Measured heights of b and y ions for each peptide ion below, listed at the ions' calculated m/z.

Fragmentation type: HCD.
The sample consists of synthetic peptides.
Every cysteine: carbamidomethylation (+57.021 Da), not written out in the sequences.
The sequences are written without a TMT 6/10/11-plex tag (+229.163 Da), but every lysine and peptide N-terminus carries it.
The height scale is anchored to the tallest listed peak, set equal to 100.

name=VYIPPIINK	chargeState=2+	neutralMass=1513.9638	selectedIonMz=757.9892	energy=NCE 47
Product m/z	intensity	ion
329.24	100	b1
376.28	18	y1
490.32	20	y2
492.30	72	b2
603.40	17	y3
605.39	12	b3
716.49	3	y4
813.54	9	y5
910.59	10	y6
912.58	1	b6
//

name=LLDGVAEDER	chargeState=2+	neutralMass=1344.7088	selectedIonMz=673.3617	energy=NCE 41
Product m/z	intensity	ion
175.12	33	y1
304.16	100	y2
343.25	26	b1
419.19	7	y3
456.34	10	b2
548.23	2	y4
571.37	29	b3
619.27	2	y5
628.39	23	b4
718.34	1	y6
727.46	16	b5
775.36	36	y7
798.49	8	b6
890.39	5	y8
927.53	4	b7
1003.47	7	y9
1042.56	10	b8
//

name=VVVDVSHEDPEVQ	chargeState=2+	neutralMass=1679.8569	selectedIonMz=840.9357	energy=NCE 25
Product m/z	intensity	ion
147.08	1	y1
246.14	4	y2
329.24	6	b1
428.31	3	b2
472.24	29	y4
483.28	3	b7++
527.38	2	b3
547.81	14	b8++
587.27	4	y5
605.32	61	b9++
642.40	12	b4
653.85	7	b10++
716.31	1	y6
718.37	77	b11++
741.47	7	b5
767.90	100	b12++
828.50	9	b6
853.37	3	y7
940.40	2	y8
965.56	5	b7
1039.47	2	y9
1094.60	9	b8
1209.63	29	b9
1352.63	1	y12
//

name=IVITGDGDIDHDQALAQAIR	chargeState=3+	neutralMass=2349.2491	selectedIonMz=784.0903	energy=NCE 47
Product m/z	intensity	ion
175.12	47	y1
288.20	7	y2
343.25	100	b1
359.24	10	y3
442.32	95	b2
487.30	7	y4
555.41	41	b3
558.34	17	y5
656.45	10	b4
671.42	13	y6
683.36	1	b11++
713.48	5	b5
740.88	7	b12++
742.46	15	y7
804.91	2	b13++
828.50	11	b6
870.52	24	y8
885.52	2	b7
985.54	14	y9
1000.55	19	b8
1122.60	6	y10
1228.66	5	b10
1237.63	2	y11
//

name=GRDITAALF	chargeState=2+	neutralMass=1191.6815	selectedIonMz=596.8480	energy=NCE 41
Product m/z	intensity	ion
166.09	45	y1
279.17	16	y2
287.19	8	b1
336.21	6	b4++
422.25	100	b6++
443.29	6	b2
457.77	87	b7++
514.31	13	b8++
558.32	16	b3
671.40	4	b4
772.45	13	b5
843.49	68	b6
914.53	67	b7
1027.61	6	b8
//

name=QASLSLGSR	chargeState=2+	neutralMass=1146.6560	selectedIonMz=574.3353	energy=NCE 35
Product m/z	intensity	ion
175.12	100	y1
262.15	8	y2
319.17	15	y3
358.23	99	b1
429.27	39	b2
432.26	14	y4
516.30	54	b3
519.29	18	y5
629.38	50	b4
632.37	12	y6
716.41	79	b5
719.40	29	y7
790.44	61	y8
829.50	18	b6
886.52	20	b7
973.55	19	b8
//